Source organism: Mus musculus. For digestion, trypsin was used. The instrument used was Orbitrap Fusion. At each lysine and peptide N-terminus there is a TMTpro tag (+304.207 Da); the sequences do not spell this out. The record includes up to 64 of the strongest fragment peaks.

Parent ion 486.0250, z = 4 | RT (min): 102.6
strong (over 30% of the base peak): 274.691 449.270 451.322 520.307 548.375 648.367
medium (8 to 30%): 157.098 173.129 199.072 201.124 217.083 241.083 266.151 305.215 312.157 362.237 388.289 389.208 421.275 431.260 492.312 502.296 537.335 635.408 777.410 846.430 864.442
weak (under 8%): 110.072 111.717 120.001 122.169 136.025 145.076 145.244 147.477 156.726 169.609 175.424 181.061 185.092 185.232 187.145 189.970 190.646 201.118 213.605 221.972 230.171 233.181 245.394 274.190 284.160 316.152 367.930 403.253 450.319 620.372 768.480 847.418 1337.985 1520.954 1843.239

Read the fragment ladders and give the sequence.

The neutral mass calculated from the precursor m/z 486.0250 and charge 4+ is 1940.071 Da.

y ladder from the C-terminus, baseline water + proton = 19.018:
y1 451.322: +432.304 = K(+304.21)
y2 548.375: +97.053 = P
y3 635.408: +87.033 = S
Mass difference, last y ion to MH+: 1305.67 = an unassigned stretch

b series, N-terminal end first, starting from the mass of a proton (1.007):
b1 362.237: +361.230 = G with the terminal +304.21
b2 449.270: +87.033 = S
b3 520.307: +71.037 = A
b4 648.367: +128.060 = Q
b5 777.410: +129.043 = E
b6 864.442: +87.032 = S

From b 864.442, y 635.408 and the neutral mass: 442.24 = an unassigned stretch

Result: GSAQES(442.24 Da)SPK, incomplete where a mass is shown.

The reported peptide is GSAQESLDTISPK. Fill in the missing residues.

LDTI accounts for the 442.24 gap (calc. 442.243).
Total: 1940.071 Da calculated, 1940.071 Da from the precursor.

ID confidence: near certain
Assigned peaks: 157.098 (internal-SP-CO) | 173.129 (internal-SL-CO) | 185.092 (internal-SP) | 199.072 (internal-ES-H2O) | 201.124 (internal-SL) | 217.083 (internal-ES) | 274.691 (y2^2) | 305.215 (whole tag) | 316.152 (internal-SLD) | 362.237 (b1) | 421.275 (a2) | 431.260 (b2-H2O) | 449.270 (b2) | 451.322 (y1) | 492.312 (a3) | 502.296 (b3-H2O) | 520.307 (b3) | 548.375 (y2) | 620.372 (a4) | 635.408 (y3) | 648.367 (b4) | 777.410 (b5) | 846.430 (b6-H2O) | 847.418 (b6-NH3) | 864.442 (b6)